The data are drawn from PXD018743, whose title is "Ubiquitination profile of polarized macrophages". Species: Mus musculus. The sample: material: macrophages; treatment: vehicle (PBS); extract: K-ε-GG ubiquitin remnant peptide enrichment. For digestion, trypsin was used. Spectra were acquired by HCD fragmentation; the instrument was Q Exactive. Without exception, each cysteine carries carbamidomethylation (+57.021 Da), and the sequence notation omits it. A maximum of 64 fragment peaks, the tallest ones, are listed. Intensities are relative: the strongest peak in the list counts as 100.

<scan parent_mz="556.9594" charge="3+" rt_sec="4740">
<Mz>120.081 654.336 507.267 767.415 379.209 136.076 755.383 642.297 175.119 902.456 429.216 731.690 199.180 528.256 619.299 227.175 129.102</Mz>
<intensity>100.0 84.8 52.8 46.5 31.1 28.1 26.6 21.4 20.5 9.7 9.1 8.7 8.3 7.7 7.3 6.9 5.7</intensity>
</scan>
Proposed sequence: YNHLNLFLFQGFR
How sure: firm
Alternatives: none close
PTMs: none | Formula: C81H113N21O18 | Precursor error: -0.5 ppm | Bonds covered: 8 of 12 | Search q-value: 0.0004 | Order not shown by the fragments: Y1-L4, G11-F12
Marked peaks: 120.08 immonium F; 654.34 y5; 507.27 y4; 767.42 y6; 379.21 y3; 136.08 immonium Y; 755.38 b6; 642.30 b5; 175.12 y1; 902.46 b7; 528.26 b4